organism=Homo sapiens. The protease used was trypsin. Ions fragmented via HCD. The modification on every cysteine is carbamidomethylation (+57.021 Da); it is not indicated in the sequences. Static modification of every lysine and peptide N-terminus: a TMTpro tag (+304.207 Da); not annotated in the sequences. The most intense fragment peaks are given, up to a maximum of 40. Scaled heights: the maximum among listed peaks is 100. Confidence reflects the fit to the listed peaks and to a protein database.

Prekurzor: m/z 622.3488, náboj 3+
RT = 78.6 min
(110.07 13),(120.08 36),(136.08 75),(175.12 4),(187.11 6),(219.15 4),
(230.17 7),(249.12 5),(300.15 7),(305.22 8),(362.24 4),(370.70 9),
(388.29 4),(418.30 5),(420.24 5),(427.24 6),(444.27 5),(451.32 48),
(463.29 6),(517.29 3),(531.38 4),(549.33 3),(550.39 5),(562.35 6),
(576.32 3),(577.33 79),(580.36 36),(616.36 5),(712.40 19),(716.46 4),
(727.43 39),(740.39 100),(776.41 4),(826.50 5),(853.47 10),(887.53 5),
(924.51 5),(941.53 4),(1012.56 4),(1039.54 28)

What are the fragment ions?
451.32 y1 +K, 580.36 y2 +E, 727.43 y3 +F, 826.50 y4 +V, 941.53 y5 +D, 1012.56 y6 +A, 362.24 b1 +G, 463.29 b2 +T, 577.33 b3 +N, 740.39 b4 +Y, 853.47 b5 +L, 924.51 b6 +A, 1039.54 b7 +D, 562.35 y2-H2O, 549.33 a3, 712.40 a4, 300.15 internal LAD, 120.08 imm(F), 136.08 imm(Y), 305.22 tag ion

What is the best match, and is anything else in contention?
GTNYLADVFEK (confidence 99%)

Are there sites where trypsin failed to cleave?
Missed sites: 0.

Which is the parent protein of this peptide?
Protein S100-A7 (S100A7, P31151), residues 51 to 61.